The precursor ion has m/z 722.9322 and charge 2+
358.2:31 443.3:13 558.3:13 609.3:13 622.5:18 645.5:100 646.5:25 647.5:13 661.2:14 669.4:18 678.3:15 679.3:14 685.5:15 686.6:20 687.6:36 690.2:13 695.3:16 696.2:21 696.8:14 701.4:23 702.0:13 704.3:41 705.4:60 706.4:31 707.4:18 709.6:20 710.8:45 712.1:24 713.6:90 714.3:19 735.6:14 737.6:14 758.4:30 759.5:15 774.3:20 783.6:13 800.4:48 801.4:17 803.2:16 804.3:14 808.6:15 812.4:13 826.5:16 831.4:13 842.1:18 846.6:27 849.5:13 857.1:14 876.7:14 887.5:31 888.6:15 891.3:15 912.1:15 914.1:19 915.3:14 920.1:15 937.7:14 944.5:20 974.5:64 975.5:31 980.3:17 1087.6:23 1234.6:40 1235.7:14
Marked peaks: y5+ = 645.5; y6+ +I = 758.4; y7+ +E = 887.5; y8+ +S = 974.5; y9+ +L = 1087.6; y10+ +F = 1234.6; b3+ +PIF = 358.2; b5+ +LS = 558.3; b6+ +E = 687.6; b7+ +I = 800.4; b6-H2O+ = 669.4; a4+ = 443.3; precursor-H2O++ = 713.6; y5+ 13C = 646.5; y6+ 13C = 759.5; b7+ 13C = 801.4; y7+ 13C = 888.6; y8+ 13C = 975.5; y10+ 13C = 1235.7
Suggested sequence: PIFLSEIPLLFR (prob. 99%)
Modifications: none
Molecular formula: C72H113N15O16
Mass error: +0.6 ppm
Cleavages seen: 6 of 11
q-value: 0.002
Termini: one end was not made by the enzyme
Residues whose order the peaks leave open: P1-I2, P8-R12

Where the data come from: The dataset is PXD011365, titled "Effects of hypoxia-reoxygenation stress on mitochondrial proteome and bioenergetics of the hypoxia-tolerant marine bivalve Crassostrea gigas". Species sampled: Magallana gigas. Experimental condition: material: gill mitochondria; extract: phosphoprotein-enriched mitochondrial proteins. Protein digestion was performed with trypsin. Fragment masses are of low resolution, good to about 0.5 m/z.